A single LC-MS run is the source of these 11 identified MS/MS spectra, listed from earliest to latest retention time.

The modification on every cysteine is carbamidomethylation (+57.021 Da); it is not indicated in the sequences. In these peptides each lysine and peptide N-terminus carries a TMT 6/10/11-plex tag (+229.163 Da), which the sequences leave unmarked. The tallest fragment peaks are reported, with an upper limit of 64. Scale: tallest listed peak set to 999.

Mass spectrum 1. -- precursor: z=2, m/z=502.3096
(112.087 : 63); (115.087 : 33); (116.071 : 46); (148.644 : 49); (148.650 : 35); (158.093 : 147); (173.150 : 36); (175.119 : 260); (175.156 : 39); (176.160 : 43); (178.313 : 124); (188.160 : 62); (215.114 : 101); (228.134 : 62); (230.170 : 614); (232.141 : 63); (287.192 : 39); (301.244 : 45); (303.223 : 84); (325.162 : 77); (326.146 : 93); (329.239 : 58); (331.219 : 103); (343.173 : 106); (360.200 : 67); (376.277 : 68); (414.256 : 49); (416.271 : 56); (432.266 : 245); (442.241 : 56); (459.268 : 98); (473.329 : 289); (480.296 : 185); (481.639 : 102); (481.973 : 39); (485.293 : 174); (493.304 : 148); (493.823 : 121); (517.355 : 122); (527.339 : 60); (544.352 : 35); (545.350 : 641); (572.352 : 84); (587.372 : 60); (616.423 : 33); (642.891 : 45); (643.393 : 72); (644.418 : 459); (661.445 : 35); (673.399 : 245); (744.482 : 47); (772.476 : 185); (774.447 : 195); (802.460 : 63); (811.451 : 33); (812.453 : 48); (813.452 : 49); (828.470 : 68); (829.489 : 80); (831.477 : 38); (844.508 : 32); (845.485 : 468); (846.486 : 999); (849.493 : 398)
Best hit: TTIVQGR
Confidence in the match: 0.99
Modifications: only the fixed ones
Elemental formula: C40[13C]4H79N12[15N]O13
Calculated mass: 1002.6025 Da
Order taken from the database: none
Identified fragments: 175.119 y1; 232.141 y2; 360.200 y3; 459.268 y4; 572.352 y5; 673.399 y6; 331.219 b1; 432.266 b2; 545.350 b3; 644.418 b4; 772.476 b5; 158.093 y1-NH3; 215.114 y2-NH3; 343.173 y3-NH3; 442.241 y4-NH3; 414.256 b2-H2O; 527.339 b3-H2O; 303.223 a1; 517.355 a3; 616.423 a4; 744.482 a5; 493.304 parent-H2O²⁺; 112.087 imm R-NH3; 230.170 cleaved tag

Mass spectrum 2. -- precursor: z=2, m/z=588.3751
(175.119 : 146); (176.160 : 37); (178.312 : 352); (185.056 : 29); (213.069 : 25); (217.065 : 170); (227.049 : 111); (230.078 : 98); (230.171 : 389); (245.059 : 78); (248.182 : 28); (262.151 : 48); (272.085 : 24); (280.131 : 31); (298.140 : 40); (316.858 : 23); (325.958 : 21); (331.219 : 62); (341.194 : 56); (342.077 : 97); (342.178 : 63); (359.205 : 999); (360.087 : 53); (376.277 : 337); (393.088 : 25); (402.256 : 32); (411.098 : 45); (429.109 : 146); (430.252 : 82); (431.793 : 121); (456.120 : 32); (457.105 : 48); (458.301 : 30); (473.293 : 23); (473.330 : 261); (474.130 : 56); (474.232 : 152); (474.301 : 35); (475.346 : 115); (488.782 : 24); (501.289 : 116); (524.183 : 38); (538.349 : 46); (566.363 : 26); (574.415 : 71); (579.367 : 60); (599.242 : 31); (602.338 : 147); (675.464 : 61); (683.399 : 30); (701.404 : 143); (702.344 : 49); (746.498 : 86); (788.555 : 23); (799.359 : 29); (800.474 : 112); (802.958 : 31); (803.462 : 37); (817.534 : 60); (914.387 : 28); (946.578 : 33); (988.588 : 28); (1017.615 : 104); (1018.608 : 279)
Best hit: EAATVVK
Confidence in the match: 0.99
Modifications: only the fixed ones
Elemental formula: C47[13C]8H96N10[15N]2O15
Calculated mass: 1174.7327 Da
Order taken from the database: none
Identified fragments: 376.277 y1; 475.346 y2; 574.415 y3; 675.464 y4; 746.498 y5; 817.534 y6; 430.252 b2; 501.289 b3; 602.338 b4; 701.404 b5; 800.474 b6; 683.399 b5-H2O; 331.219 a1; 402.256 a2; 473.293 a3; 579.367 parent-H2O²⁺; 230.171 cleaved tag

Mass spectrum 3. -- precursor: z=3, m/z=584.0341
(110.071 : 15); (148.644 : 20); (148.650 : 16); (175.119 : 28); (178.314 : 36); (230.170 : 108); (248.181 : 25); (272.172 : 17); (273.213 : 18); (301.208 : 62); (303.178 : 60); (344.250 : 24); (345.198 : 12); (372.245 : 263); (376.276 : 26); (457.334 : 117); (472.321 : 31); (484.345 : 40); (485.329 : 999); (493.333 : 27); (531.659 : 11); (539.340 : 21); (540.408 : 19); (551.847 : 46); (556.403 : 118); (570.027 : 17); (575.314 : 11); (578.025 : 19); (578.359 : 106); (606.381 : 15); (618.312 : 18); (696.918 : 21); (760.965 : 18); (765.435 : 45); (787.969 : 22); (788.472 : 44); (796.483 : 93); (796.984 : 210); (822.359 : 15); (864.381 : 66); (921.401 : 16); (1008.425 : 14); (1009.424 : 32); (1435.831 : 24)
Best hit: KIERPEYK
Confidence in the match: 0.90
Modifications: only the fixed ones
Elemental formula: C72[13C]12H139N16[15N]3O20
Calculated mass: 1749.0757 Da
Order taken from the database: K1-R4, P5-E6
Identified fragments: 376.276 y1; 539.340 y2; 765.435 y4; 493.333 b4²⁺; 606.381 b6²⁺; 578.025 parent-H2O³⁺; 578.359 parent-NH3³⁺; 230.170 cleaved tag
Probable co-eluting peptide: DCLMDGAR/2 at m/z 583.78, with 175.119 y1; 303.178 y3; 618.312 b3; 822.359 y7; 864.381 b5; 921.401 b6

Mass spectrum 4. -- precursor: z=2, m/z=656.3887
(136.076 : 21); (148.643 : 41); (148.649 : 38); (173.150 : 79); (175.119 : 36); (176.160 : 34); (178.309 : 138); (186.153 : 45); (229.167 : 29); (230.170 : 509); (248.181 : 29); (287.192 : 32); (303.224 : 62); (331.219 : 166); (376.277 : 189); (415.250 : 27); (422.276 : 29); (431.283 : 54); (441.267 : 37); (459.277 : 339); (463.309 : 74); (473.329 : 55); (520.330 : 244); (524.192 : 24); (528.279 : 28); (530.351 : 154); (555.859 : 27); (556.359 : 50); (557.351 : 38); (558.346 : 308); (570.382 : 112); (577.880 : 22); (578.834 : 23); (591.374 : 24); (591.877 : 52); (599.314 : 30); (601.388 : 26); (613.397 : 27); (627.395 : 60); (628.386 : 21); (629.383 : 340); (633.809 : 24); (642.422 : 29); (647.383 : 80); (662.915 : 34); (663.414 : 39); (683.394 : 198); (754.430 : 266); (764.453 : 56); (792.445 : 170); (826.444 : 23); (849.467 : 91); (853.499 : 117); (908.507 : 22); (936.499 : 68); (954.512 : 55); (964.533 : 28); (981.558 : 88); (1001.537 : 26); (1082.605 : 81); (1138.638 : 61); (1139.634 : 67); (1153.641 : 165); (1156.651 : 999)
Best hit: TQVAYGSK
Confidence in the match: 0.99
Modifications: only the fixed ones
Elemental formula: C53[13C]8H100N12[15N]2O17
Calculated mass: 1310.7600 Da
Order taken from the database: none
Identified fragments: 376.277 y1; 463.309 y2; 520.330 y3; 683.394 y4; 754.430 y5; 853.499 y6; 981.558 y7; 331.219 b1; 459.277 b2; 558.346 b3; 629.383 b4; 792.445 b5; 849.467 b6; 936.499 b7; 964.533 y7-NH3; 441.267 b2-H2O; 303.224 a1; 431.283 a2; 530.351 a3; 601.388 a4; 764.453 a5; 908.507 a7; 647.383 parent-H2O²⁺; 136.076 imm Y; 230.170 cleaved tag

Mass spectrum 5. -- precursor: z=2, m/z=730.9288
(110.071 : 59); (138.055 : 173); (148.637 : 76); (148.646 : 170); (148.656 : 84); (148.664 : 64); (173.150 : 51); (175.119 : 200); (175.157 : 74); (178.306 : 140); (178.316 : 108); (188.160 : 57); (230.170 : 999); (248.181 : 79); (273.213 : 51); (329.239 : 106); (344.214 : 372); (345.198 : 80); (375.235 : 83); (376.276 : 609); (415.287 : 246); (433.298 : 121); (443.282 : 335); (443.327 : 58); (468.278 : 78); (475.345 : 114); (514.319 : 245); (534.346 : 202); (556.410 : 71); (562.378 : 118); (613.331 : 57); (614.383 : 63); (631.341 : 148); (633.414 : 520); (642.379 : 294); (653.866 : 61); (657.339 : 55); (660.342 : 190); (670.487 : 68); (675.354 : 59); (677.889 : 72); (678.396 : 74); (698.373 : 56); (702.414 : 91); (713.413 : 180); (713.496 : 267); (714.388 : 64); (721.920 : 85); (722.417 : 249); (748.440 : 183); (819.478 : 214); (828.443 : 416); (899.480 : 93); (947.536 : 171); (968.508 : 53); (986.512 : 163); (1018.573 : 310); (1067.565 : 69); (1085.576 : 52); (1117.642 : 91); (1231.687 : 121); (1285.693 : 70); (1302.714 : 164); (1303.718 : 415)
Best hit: NVAQADASVK
Confidence in the match: 0.99
Modifications: only the fixed ones
Elemental formula: C57[13C]8H111N15[15N]2O20
Calculated mass: 1459.8400 Da
Order taken from the database: none
Identified fragments: 376.276 y1; 475.345 y2; 562.378 y3; 633.414 y4; 748.440 y5; 819.478 y6; 947.536 y7; 1018.573 y8; 1117.642 y9; 344.214 b1; 443.282 b2; 514.319 b3; 642.379 b4; 713.413 b5; 828.443 b6; 899.480 b7; 986.512 b8; 1085.576 b9; 968.508 b8-H2O; 1067.565 b9-H2O; 415.287 a2; 614.383 a4; 721.920 parent-H2O²⁺; 722.417 parent-NH3²⁺; 230.170 cleaved tag

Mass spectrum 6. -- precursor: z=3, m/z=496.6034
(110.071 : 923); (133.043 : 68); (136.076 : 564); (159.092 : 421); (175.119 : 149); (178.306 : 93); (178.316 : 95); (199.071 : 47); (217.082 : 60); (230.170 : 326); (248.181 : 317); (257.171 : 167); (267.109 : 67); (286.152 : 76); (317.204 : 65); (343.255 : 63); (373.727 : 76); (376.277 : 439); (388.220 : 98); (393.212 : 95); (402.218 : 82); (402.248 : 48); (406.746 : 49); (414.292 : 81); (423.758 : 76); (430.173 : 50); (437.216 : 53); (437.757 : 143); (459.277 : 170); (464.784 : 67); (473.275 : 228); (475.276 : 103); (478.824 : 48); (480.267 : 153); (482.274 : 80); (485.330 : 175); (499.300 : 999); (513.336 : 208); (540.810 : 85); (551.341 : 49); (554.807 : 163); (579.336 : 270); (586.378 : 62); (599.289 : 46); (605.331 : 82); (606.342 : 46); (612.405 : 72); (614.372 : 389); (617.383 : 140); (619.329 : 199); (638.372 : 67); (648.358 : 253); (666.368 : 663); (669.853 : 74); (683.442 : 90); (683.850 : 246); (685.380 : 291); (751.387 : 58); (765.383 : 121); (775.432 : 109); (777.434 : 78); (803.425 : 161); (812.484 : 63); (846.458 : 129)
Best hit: SYVSHWPVQR
Confidence in the match: 0.99
Modifications: only the fixed ones
Elemental formula: C66[13C]4H103N18[15N]O17
Calculated mass: 1486.7884 Da
Order taken from the database: V8-Q9
Identified fragments: 175.119 y1; 402.248 y3; 499.300 y4; 685.380 y5; 317.204 b1; 480.267 b2; 579.336 b3; 666.368 b4; 803.425 b5; 402.218 b5²⁺; 286.152 y2-NH3; 482.274 y4-NH3; 648.358 b4-H2O; 393.212 b5-H2O²⁺; 551.341 a3; 638.372 a4; 775.432 a5; 110.071 imm H; 136.076 imm Y; 159.092 imm W; 230.170 cleaved tag

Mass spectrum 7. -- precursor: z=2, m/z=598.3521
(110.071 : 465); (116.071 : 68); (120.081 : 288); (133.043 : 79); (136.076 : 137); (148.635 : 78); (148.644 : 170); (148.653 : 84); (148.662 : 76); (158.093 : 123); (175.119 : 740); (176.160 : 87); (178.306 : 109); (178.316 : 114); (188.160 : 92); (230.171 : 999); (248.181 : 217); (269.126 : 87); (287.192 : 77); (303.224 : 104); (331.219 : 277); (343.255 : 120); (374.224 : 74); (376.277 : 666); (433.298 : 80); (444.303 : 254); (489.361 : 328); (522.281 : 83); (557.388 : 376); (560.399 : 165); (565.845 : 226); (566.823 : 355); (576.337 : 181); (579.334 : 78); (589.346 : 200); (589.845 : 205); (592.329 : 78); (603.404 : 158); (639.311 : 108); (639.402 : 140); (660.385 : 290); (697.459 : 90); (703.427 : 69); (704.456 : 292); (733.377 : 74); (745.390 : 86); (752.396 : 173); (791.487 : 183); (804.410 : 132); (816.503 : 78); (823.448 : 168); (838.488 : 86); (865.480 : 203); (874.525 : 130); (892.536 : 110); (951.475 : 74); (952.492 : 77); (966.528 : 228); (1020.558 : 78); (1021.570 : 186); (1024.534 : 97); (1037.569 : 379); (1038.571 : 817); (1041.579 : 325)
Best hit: TILFSTER
Confidence in the match: 0.90
Modifications: only the fixed ones
Elemental formula: C51[13C]4H91N12[15N]O16
Calculated mass: 1194.6811 Da
Order taken from the database: none
Identified fragments: 175.119 y1; 639.311 y5; 752.396 y6; 865.480 y7; 331.219 b1; 444.303 b2; 557.388 b3; 704.456 b4; 791.487 b5; 892.536 b6; 1021.570 b7; 158.093 y1-NH3; 874.525 b6-H2O; 303.224 a1; 589.346 parent-H2O²⁺; 120.081 imm F; 230.171 cleaved tag; 589.845 parent-H2O²⁺ 13C

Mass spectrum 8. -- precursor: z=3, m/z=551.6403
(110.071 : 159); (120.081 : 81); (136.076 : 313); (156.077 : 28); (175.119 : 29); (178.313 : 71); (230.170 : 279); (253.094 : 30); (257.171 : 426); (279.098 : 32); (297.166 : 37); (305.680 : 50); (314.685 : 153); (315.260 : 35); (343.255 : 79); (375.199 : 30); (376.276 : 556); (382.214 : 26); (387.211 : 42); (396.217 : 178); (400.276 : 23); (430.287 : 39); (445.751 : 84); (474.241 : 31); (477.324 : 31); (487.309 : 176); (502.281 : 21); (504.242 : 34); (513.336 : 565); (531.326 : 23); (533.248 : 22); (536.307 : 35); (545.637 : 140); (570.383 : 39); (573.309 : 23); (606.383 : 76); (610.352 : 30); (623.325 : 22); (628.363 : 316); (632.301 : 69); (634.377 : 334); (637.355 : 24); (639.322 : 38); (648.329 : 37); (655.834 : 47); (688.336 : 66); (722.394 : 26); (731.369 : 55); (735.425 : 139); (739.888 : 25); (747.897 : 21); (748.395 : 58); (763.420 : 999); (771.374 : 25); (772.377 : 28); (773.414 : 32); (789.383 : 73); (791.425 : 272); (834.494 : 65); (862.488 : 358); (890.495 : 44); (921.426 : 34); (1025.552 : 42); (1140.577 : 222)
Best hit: ISGFEVYDHK
Confidence in the match: 0.99
Modifications: only the fixed ones
Elemental formula: C71[13C]8H119N15[15N]2O21
Calculated mass: 1651.8976 Da
Order taken from the database: none
Identified fragments: 376.276 y1; 513.336 y2; 257.171 y2²⁺; 628.363 y3; 314.685 y3²⁺; 791.425 y4; 396.217 y4²⁺; 890.495 y5; 445.751 y5²⁺; 655.834 y9²⁺; 343.255 b1; 430.287 b2; 487.309 b3; 634.377 b4; 763.420 b5; 862.488 b6; 1025.552 b7; 1140.577 b8; 639.322 b9²⁺; 610.352 y3-H2O; 305.680 y3-H2O²⁺; 773.414 y4-H2O; 387.211 y4-H2O²⁺; 315.260 a1; 606.383 a4; 735.425 a5; 834.494 a6; 545.637 parent-H2O³⁺; 253.094 int. DH; 279.098 int. YD; 110.071 imm H; 120.081 imm F; 136.076 imm Y; 230.170 cleaved tag
Probable co-eluting peptide: DEVDTMVQEAER/3 at m/z 550.93, with 175.119 y1; 375.199 y3; 474.241 b2; 504.242 y4; 573.309 b3; 632.301 y5; 688.336 b4; 731.369 y6; 789.383 b5

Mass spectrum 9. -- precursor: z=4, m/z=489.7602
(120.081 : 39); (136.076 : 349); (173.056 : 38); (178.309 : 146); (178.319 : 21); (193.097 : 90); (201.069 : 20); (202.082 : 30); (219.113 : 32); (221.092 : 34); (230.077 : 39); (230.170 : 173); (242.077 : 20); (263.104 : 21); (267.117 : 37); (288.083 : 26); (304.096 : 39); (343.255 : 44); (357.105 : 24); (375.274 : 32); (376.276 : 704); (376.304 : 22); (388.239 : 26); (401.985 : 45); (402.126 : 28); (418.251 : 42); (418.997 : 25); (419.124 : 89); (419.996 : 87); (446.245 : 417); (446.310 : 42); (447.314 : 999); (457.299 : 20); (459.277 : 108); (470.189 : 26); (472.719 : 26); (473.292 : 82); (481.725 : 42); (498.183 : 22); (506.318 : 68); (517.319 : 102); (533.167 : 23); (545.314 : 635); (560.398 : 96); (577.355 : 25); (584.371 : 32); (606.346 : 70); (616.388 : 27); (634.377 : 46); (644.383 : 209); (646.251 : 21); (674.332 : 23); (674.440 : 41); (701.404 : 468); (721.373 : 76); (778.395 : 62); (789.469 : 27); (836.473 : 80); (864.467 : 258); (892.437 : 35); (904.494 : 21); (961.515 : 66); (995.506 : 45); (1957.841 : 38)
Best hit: SEVVGYMGDDNLAK
Confidence in the match: 0.99
Modifications: only the fixed ones
Elemental formula: C79[13C]8H140N18[15N]2O28S
Calculated mass: 1955.0076 Da
Order taken from the database: S1-E2
Identified fragments: 376.276 y1; 447.314 y2; 560.398 y3; 674.440 y4; 789.469 y5; 904.494 y6; 961.515 y7; 446.245 b2; 545.314 b3; 644.383 b4; 701.404 b5; 864.467 b6; 995.506 b7; 418.251 a2; 517.319 a3; 616.388 a4; 836.473 a6; 173.056 int. GD; 193.097 int. GY-CO; 202.082 int. DN-CO; 221.092 int. GY; 230.077 int. DN; 288.083 int. GDD; 304.096 int. MGD; 402.126 int. GDDN; 419.124 int. MGDD; 136.076 imm Y; 230.170 cleaved tag

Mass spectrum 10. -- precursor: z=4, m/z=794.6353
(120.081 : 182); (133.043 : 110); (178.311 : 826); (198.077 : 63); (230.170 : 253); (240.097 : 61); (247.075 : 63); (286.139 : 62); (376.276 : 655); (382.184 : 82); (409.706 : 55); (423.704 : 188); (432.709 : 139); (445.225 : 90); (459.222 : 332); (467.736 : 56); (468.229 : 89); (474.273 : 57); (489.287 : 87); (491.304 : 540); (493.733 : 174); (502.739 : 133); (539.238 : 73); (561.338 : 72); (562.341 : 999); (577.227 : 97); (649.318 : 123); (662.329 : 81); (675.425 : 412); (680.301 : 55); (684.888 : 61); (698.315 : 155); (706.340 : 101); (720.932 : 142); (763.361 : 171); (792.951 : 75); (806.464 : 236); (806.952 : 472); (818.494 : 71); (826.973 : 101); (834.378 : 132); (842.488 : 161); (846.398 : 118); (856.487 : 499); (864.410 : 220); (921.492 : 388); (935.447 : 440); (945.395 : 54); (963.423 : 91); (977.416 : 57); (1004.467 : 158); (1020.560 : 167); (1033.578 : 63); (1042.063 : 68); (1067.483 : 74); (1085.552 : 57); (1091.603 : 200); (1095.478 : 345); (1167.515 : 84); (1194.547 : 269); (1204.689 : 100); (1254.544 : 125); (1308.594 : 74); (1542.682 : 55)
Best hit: TASCGGTACVNSFGDEQLAVDMLADK
Confidence in the match: 0.99
Modifications: only the fixed ones
Elemental formula: C126[13C]8H217N33[15N]2O47S3
Calculated mass: 3174.5037 Da
Order taken from the database: T1-S3, S12-F13, G14-Q17
Identified fragments: 376.276 y1; 491.304 y2; 562.341 y3; 675.425 y4; 806.464 y5; 921.492 y6; 1020.560 y7; 1091.603 y8; 1204.689 y9; 489.287 b3; 649.318 b4; 706.340 b5; 763.361 b6; 864.410 b7; 935.447 b8; 1095.478 b9; 1194.547 b10; 1308.594 b11; 1542.682 b13; 474.273 y2-NH3; 846.398 b7-H2O; 1067.483 a9; 247.075 int. DM; 286.139 int. AVD; 120.081 imm F; 133.043 imm C(cam); 230.170 cleaved tag

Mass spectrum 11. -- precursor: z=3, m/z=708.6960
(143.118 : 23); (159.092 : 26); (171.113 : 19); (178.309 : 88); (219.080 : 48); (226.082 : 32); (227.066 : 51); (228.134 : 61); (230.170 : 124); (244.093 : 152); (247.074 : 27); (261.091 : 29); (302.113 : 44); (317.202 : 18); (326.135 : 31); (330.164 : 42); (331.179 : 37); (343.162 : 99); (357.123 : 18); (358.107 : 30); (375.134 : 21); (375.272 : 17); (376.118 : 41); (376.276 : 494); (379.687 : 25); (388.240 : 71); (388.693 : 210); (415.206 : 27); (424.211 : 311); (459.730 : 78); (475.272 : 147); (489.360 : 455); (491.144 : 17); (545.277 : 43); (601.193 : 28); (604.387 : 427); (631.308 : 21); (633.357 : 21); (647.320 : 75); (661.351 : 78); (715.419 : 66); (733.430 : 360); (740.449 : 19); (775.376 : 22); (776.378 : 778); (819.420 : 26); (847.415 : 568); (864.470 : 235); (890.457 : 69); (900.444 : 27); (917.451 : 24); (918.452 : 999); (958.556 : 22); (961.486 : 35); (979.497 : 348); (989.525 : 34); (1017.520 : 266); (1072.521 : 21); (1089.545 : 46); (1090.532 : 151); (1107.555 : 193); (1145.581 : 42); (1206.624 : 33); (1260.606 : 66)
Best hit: SASWDAAVQDMEDLK
Confidence in the match: 0.99
Modifications: only the fixed ones
Elemental formula: C86[13C]8H148N20[15N]2O31S
Calculated mass: 2123.0611 Da
Order taken from the database: none
Identified fragments: 376.276 y1; 489.360 y2; 604.387 y3; 733.430 y4; 864.470 y5; 979.497 y6; 1107.555 y7; 1206.624 y8; 317.202 b1; 388.240 b2; 475.272 b3; 661.351 b4; 776.378 b5; 847.415 b6; 918.452 b7; 1017.520 b8; 1145.581 b9; 1260.606 b10; 715.419 y4-H2O; 961.486 y6-H2O; 1089.545 y7-H2O; 1090.532 y7-NH3; 545.277 y7-H2O²⁺; 900.444 b7-H2O; 633.357 a4; 819.420 a6; 890.457 a7; 989.525 a8; 143.118 int. AV-CO; 171.113 int. AV; 219.080 int. DM-CO; 228.134 int. VQ; 244.093 int. QD; 247.074 int. DM; 261.091 int. ME; 302.113 int. WD; 343.162 int. VQD; 358.107 int. DME-H2O; 375.134 int. QDM; 376.118 int. DME; 491.144 int. DMED; 159.092 imm W; 230.170 cleaved tag

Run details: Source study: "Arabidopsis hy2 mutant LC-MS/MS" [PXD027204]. The sample derives from Arabidopsis thaliana. Seedlings lysed in urea/SDS buffer, FASP digestion, TMT6 labelling, offline pre-fractionation on Ultimate 3000, nano-LC-MS/MS on Orbitrap Fusion Lumos with EASY-nLC; Proteome Discoverer 2.1 and Scaffold Q+. Conditions of this sample: strain: Col-4; material: seedlings; genotype: wild type; medium: half-strength Murashige and Skoog, 1% sucrose, agar; fraction: 5. The digesting enzyme was trypsin. The peptide ions were fragmented by HCD; the mass spectrometer was Orbitrap Fusion Lumos.